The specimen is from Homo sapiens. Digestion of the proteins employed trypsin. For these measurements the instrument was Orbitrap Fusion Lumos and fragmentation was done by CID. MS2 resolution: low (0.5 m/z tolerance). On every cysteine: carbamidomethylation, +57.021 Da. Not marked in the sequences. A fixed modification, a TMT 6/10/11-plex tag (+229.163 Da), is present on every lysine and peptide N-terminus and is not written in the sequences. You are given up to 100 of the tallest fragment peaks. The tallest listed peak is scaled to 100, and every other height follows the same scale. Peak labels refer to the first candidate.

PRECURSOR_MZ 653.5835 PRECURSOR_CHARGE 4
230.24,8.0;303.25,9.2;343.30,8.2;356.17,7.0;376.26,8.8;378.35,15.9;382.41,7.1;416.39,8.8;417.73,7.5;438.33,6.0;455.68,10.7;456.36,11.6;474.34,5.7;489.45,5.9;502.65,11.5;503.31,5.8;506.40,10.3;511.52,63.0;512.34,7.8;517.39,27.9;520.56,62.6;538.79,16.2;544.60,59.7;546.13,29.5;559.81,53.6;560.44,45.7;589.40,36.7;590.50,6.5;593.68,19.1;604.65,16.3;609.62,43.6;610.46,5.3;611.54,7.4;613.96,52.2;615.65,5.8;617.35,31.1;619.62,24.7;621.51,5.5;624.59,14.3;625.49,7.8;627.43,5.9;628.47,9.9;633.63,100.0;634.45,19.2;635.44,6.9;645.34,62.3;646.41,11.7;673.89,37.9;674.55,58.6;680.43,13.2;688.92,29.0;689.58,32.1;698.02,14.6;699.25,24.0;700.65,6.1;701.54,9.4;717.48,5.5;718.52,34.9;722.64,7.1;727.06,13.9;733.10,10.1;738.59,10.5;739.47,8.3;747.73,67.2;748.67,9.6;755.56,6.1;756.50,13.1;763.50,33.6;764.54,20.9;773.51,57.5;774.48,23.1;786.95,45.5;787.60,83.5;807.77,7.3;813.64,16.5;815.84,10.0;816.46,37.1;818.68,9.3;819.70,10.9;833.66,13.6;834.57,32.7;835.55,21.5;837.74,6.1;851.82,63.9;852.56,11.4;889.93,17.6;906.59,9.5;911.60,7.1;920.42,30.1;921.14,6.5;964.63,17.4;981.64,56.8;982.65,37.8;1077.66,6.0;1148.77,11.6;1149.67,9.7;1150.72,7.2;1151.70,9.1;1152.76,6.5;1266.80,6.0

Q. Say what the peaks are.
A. y2 +QR = 303.25 | y3 +L = 416.39 | y4 +T = 517.39 | y5 +Q = 645.34 | y6 +Q = 773.51 | y8(2+) +EH = 520.56 | y10(2+) +PE = 633.63 | y11(2+) +E = 698.02 | y12(2+) +V = 747.73 | y13(2+) +H = 815.84 | y13(3+) = 544.60 | y14(2+) +F = 889.93 | y14(3+) = 593.68 | b2 +YL = 506.40 | b4 +QE = 763.50 | b5 +A = 834.57 | b6 +F = 981.64 | b7(2+) +H = 559.81 | b8(2+) +V = 609.62 | b9(2+) +E = 673.89 | b10(2+) +P = 722.64 | b11(2+) +E = 786.95 | b12(2+) +E = 851.82 | b13(2+) +H = 920.42 | b13(3+) = 613.96 | b16(3+) +QQT = 733.10 | y5-H2O = 627.43 | y6-H2O = 755.56 | y6-NH3 = 756.50 | y11-H2O(2+) = 688.92 | y12-H2O(2+) = 738.59 | b6-NH3 = 964.63 | y5 iso1 = 646.41 | b4 iso1 = 764.54 | y6 iso1 = 774.48 | b5 iso1 = 835.55 | b6 iso1 = 982.65

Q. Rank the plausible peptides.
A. YLQEAFHVEPEEHQQTLQR, confident

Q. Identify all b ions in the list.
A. b2, b4, b5, b6, b7, b8, b9, b10, b11, b12, b13 and b16.

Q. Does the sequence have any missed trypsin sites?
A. No site was missed.